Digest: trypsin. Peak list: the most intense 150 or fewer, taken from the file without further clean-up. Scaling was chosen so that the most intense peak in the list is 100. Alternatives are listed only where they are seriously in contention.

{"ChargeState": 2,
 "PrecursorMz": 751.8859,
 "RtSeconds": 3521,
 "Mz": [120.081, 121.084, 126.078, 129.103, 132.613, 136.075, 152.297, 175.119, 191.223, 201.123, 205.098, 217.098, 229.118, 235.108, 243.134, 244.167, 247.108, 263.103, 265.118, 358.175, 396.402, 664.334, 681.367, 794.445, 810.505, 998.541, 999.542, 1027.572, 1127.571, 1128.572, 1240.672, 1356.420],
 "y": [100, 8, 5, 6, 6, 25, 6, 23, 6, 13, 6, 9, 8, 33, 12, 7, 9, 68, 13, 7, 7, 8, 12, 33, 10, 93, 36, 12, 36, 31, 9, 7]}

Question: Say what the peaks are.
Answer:
m/z 175.119: y1
m/z 681.367: y5
m/z 794.445: y6
m/z 998.541: y8
m/z 1127.571: y9
m/z 1240.672: y10
m/z 263.103: b2
m/z 664.334: y5-NH3
m/z 358.175: b3-H2O
m/z 235.108: a2
m/z 201.123: internal DL-CO
m/z 205.098: internal GF
m/z 229.118: internal DL
m/z 243.134: internal LE
m/z 247.108: internal TY-H2O
m/z 265.118: internal TY
m/z 120.081: Imm-F
m/z 136.075: Imm-Y
m/z 121.084: Imm-F+i
m/z 999.542: y8+i
m/z 1128.572: y9+i

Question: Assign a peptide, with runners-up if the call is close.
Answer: FDLEGFLNTYKR
Match confidence: firm

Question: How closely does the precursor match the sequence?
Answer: Calc. m/z 751.8855, error +0.5 ppm.

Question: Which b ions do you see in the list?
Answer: b2.

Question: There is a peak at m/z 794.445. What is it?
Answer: The peak at m/z 794.445 comes from y6, that is, the last 6 residues (LNTYKR), charge 1+.

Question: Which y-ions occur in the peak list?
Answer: y1, y5, y6, y8, y9 and y10.